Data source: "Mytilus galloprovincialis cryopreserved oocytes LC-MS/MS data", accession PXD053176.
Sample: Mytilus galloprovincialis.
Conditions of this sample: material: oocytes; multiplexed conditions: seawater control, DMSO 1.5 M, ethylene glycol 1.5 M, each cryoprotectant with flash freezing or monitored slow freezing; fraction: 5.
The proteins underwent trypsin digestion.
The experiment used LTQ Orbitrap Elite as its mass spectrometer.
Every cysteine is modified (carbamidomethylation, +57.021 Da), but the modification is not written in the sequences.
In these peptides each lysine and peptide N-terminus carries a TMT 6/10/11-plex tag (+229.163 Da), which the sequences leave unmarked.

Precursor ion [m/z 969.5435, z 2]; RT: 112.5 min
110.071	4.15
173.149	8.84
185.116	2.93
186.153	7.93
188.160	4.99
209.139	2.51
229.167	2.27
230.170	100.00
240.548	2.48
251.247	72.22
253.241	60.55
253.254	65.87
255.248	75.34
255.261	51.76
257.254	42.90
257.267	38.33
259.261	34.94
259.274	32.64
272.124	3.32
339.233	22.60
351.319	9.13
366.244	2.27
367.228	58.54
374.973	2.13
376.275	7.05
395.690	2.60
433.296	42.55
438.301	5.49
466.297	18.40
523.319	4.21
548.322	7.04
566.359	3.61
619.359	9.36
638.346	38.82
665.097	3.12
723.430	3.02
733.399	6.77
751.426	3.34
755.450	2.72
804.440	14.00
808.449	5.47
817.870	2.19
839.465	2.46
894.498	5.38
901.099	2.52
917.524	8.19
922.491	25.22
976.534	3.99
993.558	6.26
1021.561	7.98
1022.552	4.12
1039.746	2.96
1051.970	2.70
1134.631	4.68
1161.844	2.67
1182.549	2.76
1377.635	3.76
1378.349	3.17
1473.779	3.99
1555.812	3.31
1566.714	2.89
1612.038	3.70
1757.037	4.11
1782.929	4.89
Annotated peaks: y1 +K 376.275, y2 +G 433.296, y3 +D 548.322, y4 +A 619.359, y5 +N 733.399, y6 +A 804.440, y7 +L 917.524, b1 +H 367.228, b2 +V 466.297, b3 +G 523.319, b4 +D 638.346, b5 +L 751.426, b6 +G 808.449, b7 +N 922.491, b8 +V 1021.561, a1 339.233, a2 438.301, a5 723.430, a7 894.498, a8 993.558, VGD internal 272.124, H immonium 110.071, tag ion 230.170
Top hit: HVGDLGNVLANADGK
Probability correct: 99%
Not ruled out: -
Mods: only the fixed ones; Theoretical neutral mass: 1937.0736 Da; Error: -0.6 ppm; Share of listed intensity explained: 41%; Bonds covered: 14 of 14; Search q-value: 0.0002; Precursor neutral mass: 1937.072 Da; Order not shown by the fragments: none